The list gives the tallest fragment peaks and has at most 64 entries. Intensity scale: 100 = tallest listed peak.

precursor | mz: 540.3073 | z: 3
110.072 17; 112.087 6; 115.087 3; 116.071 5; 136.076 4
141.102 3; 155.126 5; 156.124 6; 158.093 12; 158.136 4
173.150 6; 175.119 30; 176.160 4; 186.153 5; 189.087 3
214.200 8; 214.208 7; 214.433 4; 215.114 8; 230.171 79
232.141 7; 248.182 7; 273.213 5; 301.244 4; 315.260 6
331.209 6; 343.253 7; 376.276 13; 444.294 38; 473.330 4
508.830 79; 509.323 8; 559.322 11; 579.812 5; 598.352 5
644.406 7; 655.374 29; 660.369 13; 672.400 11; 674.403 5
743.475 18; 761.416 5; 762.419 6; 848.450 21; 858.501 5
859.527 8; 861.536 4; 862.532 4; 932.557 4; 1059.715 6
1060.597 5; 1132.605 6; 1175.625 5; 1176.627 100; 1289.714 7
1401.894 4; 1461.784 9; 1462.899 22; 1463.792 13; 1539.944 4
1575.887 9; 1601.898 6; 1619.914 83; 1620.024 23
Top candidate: (tmt)-RTQGVSTTDLVGR (prob. 99%)
Modifications: a TMT 6/10/11-plex tag on the N-terminus
Molecular formula: C64[13C]4H120N21[15N]O23
Precursor mass error: -0.0 ppm
Share of listed intensity explained: 36%
Backbone bonds with an ion: 10 of 12
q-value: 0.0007
Taxon: Homo sapiens
Observed mass: 1617.900 Da
Residues whose order the peaks leave open: R1-T2, Q3-G4
Peak identities:
110.072 17 <none>; 112.087 6 <immonium R-NH3>; 115.087 3 <none>; 116.071 5 <none>; 136.076 4 <none>
141.102 3 <none>; 155.126 5 <none>; 156.124 6 <none>; 158.093 12 <y1-NH3+>; 158.136 4 <none>
173.150 6 <none>; 175.119 30 <y1+>; 176.160 4 <none>; 186.153 5 <none>; 189.087 3 <none>
214.200 8 <none>; 214.208 7 <none>; 214.433 4 <none>; 215.114 8 <y2-NH3+>; 230.171 79 <cleaved tag>
232.141 7 <y2+>; 248.182 7 <none>; 273.213 5 <none>; 301.244 4 <none>; 315.260 6 <none>
331.209 6 <y3+>; 343.253 7 <none>; 376.276 13 <none>; 444.294 38 <y4+>; 473.330 4 <none>
508.830 79 <none>; 509.323 8 <none>; 559.322 11 <y5+>; 579.812 5 <none>; 598.352 5 <b3-NH3+>
644.406 7 <a4+>; 655.374 29 <b4-NH3+>; 660.369 13 <y6+>; 672.400 11 <b4+>; 674.403 5 <none>
743.475 18 <none>; 761.416 5 <y7+>; 762.419 6 <none>; 848.450 21 <y8+>; 858.501 5 <b6+>
859.527 8 <none>; 861.536 4 <none>; 862.532 4 <none>; 932.557 4 <none>; 1059.715 6 <none>
1060.597 5 <b8+>; 1132.605 6 <y11+>; 1175.625 5 <b9+>; 1176.627 100 <none>; 1289.714 7 <none>
1401.894 4 <none>; 1461.784 9 <none>; 1462.899 22 <none>; 1463.792 13 <none>; 1539.944 4 <none>
1575.887 9 <none>; 1601.898 6 <none>; 1619.914 83 <none>; 1620.024 23 <none>

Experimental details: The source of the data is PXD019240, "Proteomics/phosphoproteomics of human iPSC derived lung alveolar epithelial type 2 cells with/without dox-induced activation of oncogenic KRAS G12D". Sample species: Homo sapiens. Sample details: strain: iPSC line with NKX2-1 GFP and SFTPC tdTomato reporters; material: iPSC-derived alveolar epithelial type 2 cells; genotype: doxycycline-inducible KRAS G12D in AAVS1; extract: whole proteome; tmt mix: doxycycline vs vehicle. The digesting enzyme was trypsin. Measured on Q Exactive HF-X. Multiply charged fragments may be listed at their singly charged m/z, since the data were charge-deconvoluted.